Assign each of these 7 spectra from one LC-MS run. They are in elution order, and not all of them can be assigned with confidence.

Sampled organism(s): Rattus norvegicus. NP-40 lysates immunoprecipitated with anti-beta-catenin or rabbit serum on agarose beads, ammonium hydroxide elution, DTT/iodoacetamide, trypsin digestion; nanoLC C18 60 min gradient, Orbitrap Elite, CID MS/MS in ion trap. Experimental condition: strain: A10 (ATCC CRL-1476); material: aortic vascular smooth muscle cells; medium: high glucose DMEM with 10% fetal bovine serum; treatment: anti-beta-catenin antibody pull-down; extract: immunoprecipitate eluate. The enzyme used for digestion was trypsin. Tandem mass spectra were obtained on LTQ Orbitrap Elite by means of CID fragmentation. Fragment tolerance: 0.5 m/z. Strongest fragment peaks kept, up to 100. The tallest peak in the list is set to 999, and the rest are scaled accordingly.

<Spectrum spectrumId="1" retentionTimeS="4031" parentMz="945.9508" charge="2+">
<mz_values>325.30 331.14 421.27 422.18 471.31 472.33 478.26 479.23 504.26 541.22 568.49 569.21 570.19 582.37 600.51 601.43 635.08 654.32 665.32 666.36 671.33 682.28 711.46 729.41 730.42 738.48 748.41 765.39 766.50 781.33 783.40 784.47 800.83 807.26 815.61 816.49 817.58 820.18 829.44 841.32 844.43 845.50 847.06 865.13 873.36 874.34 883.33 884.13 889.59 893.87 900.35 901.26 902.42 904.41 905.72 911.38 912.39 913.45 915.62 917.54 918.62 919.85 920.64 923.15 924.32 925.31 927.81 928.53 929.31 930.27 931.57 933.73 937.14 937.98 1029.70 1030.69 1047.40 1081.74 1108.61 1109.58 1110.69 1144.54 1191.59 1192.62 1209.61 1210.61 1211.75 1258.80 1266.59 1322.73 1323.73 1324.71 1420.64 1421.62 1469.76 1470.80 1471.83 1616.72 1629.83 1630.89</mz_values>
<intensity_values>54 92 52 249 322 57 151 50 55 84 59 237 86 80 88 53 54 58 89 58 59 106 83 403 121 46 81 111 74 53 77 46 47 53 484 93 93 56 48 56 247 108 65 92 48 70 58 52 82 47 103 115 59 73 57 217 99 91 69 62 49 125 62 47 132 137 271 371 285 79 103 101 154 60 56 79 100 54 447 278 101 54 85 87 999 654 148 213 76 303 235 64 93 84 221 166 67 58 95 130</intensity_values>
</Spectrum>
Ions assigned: y4 (471.31) | y5 (600.51) | y6 (729.41) | y7 (844.43) | y9 (1108.61) | y10 (1209.61) | y11 (1322.73) | y12 (1469.76) | y13 (1629.83) | y13++ (815.61) | b3 (422.18) | b4 (569.21) | b5 (682.28) | b6 (783.40) | b8 (1047.40) | b11 (1420.64) | b13 (1616.72) | y5-H2O (582.37) | y6-H2O (711.46) | y10-H2O (1191.59) | y10-NH3 (1192.62) | b5-NH3 (665.32) | b6-H2O (765.39) | b9-H2O (1144.54) | a4 (541.22) | a5 (654.32) | y8-NH3 or b7-H2O (928.53) | parent-H2O++ (937.14) | y4 M+1 (472.33) | b4 M+1 (570.19) | y6 M+1 (730.42) | b6 M+1 (784.47) | y7 M+1 (845.50) | y9 M+1 (1109.58) | y10 M+1 (1210.61) | y11 M+1 (1323.73) | b11 M+1 (1421.62) | y12 M+1 (1470.80)
Proposed sequence: (cam)-GFC(cam)FITYTDEEPVKK - weak, 60%

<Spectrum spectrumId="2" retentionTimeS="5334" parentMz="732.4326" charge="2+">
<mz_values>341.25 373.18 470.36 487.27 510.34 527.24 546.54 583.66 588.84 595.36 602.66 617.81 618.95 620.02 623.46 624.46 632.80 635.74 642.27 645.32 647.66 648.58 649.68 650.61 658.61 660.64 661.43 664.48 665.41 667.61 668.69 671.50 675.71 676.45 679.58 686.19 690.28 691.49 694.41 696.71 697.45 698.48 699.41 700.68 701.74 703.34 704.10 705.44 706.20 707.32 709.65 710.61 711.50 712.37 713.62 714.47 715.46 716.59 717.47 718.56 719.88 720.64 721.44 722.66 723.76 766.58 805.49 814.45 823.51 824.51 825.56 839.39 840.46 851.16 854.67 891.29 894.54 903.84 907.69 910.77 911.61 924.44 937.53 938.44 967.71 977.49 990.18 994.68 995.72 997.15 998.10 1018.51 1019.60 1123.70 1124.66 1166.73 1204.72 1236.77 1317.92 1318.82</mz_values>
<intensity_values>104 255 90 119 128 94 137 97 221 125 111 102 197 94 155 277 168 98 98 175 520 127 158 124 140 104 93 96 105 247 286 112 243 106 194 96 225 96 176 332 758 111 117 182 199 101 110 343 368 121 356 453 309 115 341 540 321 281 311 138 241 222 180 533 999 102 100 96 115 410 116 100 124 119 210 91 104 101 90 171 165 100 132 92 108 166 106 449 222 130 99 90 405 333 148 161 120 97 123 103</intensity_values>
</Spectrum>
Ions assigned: y3 (373.18) | y4 (487.27) | y5 (624.46) | y7 (824.51) | y8 (937.53) | y9 (994.68) | y10 (1123.70) | y11 (1236.77) | y11++ (618.95) | y12++ (647.66) | b3 (341.25) | b5 (527.24) | b8 (840.46) | b9 (977.49) | b11 (1204.72) | b4 or y4-NH3 (470.36) | parent-H2O++ (723.76) | y7 M+1 (825.56) | y8 M+1 (938.44) | y9 M+1 (995.72) | y10 M+1 (1124.66)
Proposed sequence: (cam)-LGIEGLSLHNILK - weak, 55%

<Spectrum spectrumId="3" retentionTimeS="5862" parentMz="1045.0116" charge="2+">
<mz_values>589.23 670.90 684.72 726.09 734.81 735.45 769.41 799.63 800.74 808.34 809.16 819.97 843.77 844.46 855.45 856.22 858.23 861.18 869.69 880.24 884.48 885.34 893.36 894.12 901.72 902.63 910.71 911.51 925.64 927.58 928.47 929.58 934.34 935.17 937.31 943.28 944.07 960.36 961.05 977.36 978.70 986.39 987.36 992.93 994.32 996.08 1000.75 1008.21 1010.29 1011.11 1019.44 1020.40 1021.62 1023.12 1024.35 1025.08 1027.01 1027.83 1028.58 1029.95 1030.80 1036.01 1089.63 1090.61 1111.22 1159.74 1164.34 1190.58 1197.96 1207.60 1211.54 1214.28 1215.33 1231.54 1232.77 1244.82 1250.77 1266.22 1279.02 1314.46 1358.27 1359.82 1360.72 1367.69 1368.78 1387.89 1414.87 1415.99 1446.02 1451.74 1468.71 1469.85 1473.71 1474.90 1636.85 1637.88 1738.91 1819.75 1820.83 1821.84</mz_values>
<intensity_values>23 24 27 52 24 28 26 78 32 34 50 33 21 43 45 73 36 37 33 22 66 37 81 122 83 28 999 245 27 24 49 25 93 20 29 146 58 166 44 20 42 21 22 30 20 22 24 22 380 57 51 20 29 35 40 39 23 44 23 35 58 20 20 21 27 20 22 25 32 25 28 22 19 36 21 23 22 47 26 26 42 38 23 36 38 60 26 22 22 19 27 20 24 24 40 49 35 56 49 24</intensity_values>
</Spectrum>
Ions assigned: y6 (893.36) | y7 (1021.62) | y9 (1231.54) | y10 (1368.78) | y15 (1819.75) | y15++ (910.71) | y16++ (960.36) | b13 (1359.82) | b14 (1473.71) | b15 (1636.85) | b17++ (943.28) | y15-H2O++ (901.72) | b17-H2O++ or b17-NH3++ (934.34) | b13 M+1 (1360.72) | b14 M+1 (1474.90) | b15 M+1 (1637.88) | y15 M+1 (1820.83)
Proposed sequence: AVVPGPAEHPLQYNYTFW - very strong, 99%
Modified residues: none
Molecular formula: C101H137N23O26
Order not shown by the fragments: A1-V2, P4-E8, P10-L11, T16-F17

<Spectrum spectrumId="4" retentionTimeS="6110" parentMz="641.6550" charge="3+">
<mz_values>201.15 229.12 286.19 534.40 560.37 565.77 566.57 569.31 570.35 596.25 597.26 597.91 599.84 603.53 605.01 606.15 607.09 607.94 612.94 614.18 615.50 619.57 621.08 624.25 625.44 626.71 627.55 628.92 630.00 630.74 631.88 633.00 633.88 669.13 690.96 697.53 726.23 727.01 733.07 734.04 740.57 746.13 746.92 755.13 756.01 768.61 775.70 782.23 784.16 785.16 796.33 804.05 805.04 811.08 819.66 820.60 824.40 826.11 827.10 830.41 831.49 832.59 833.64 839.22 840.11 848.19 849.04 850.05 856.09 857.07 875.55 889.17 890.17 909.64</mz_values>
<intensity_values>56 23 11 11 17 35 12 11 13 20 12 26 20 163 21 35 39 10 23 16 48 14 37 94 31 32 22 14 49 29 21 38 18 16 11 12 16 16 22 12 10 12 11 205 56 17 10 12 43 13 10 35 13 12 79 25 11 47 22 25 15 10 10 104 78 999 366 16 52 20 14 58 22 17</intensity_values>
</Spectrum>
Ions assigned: -
Proposed sequence: unknown

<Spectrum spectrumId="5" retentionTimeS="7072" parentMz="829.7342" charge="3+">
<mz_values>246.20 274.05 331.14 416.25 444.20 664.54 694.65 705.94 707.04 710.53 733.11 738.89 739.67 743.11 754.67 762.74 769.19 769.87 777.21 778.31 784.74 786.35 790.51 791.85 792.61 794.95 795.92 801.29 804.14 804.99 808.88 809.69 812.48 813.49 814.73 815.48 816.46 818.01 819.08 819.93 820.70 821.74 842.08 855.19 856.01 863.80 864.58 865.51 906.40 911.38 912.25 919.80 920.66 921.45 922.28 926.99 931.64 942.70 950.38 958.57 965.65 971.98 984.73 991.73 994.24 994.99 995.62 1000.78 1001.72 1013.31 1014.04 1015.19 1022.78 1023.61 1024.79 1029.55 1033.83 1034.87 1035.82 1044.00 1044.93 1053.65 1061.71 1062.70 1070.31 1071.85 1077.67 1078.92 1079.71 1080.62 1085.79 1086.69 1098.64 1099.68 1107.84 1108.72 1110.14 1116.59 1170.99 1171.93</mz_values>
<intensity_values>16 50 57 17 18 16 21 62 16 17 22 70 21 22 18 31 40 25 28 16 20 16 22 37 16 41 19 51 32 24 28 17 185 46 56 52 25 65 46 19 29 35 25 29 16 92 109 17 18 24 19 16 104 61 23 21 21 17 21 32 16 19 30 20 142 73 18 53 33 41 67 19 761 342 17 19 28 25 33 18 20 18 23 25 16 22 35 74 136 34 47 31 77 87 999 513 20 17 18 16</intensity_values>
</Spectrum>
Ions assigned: -
Proposed sequence: unassigned

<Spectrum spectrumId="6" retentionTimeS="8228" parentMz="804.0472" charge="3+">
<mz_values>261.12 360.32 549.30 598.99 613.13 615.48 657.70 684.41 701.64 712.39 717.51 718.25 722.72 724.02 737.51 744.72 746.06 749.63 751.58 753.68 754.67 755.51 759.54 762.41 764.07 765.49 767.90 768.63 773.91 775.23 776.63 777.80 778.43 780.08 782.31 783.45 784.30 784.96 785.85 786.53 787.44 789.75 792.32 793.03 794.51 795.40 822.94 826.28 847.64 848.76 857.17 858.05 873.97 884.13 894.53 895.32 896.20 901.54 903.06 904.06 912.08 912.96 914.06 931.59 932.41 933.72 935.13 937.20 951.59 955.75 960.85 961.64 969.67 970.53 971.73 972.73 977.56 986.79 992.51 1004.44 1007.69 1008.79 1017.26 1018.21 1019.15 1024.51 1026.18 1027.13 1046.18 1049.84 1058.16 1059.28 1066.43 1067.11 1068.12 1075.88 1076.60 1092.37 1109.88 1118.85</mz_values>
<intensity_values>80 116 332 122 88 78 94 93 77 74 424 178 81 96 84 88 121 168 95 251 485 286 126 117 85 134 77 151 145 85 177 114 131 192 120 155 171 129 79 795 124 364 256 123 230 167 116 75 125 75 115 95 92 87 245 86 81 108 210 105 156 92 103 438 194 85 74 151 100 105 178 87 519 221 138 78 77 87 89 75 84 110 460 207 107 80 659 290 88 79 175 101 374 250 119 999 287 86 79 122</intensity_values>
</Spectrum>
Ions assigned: -
Proposed sequence: no reliable match

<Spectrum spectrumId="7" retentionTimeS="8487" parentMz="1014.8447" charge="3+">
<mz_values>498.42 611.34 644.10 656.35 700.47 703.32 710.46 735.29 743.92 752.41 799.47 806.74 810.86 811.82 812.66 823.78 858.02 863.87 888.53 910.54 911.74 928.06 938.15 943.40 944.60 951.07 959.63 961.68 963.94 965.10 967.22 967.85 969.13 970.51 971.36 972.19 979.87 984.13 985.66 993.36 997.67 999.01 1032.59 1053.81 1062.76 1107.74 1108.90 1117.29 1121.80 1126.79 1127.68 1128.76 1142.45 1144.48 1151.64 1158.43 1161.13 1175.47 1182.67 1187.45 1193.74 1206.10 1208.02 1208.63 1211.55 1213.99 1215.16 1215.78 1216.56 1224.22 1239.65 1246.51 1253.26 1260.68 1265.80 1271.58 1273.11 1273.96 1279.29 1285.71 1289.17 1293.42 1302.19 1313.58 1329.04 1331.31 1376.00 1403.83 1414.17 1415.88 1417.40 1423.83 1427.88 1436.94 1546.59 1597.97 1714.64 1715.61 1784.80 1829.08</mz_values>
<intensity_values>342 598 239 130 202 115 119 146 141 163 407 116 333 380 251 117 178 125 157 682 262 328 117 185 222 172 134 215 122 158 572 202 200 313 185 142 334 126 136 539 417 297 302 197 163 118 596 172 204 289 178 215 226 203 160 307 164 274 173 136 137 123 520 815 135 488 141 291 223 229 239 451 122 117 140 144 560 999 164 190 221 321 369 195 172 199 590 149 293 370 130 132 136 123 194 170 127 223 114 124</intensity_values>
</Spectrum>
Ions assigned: y4 (498.42) | y5 (611.34) | y6 (710.46) | y7 (811.82) | y8 (910.54) | y10 (1126.79) | y11 (1213.99) | y13 (1427.88) | y19++ (985.66) | y23++ (1193.74) | b13 (1215.78) | b15 (1415.88) | b18++ (858.02) | b26++ (1273.11) | b17-H2O (1597.97) | b17-H2O++ (799.47) | b24-H2O++ (1158.43) | b25-H2O++ (1208.02) | y7 M+1 (812.66) | y8 M+1 (911.74) | y10 M+1 (1127.68) | y11 M+1 (1215.16)
Proposed sequence: (cam)-TGPAATTLSDTAAAESLVDSSEVTVIGFFK - moderate, 75%